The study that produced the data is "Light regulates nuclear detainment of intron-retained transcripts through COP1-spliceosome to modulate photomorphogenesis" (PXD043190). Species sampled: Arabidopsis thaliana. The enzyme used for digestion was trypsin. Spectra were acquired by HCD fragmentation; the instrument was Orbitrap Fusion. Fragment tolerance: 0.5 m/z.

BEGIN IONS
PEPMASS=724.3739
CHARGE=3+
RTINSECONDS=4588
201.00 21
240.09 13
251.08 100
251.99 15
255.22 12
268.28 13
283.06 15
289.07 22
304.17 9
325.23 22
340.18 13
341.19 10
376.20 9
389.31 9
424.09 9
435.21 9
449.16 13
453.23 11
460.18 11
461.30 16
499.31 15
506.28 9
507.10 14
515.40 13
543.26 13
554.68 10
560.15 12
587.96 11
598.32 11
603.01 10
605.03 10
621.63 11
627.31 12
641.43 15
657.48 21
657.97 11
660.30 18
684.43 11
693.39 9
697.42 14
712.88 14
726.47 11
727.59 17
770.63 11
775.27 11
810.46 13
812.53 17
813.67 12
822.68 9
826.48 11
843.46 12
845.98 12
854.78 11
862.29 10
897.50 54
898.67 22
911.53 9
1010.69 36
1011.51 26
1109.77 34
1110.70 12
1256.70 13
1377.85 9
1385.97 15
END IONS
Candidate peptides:
1. AEVGPETNVLVM[Oxidation]GAGPIGLVTM, 90%
Calculated monoisotopic mass: 2170.1014 Da | Precursor mass error: -0.7 ppm | Cleavages seen: 10 of 21 | Protein match: Sorbitol dehydrogenase (SDH, Q9FJ95) | Species: Arabidopsis thaliana | Precursor neutral mass: 2170.100 Da | Residues whose order the peaks leave open: A1-E2, V3-T7, N8-V9, A14-I17, G18-L19, T21-M22
Fragment assignments: y2 at 251.08; b2 at 201.00; b7 at 684.43; b9 at 897.50; b10 at 1010.69; b11 at 1109.77; b12 at 1256.70; b13^2 at 657.48; b17^2 at 826.48; b19^2 at 911.53; b9 isotope at 898.67; b10 isotope at 1011.51; b11 isotope at 1110.70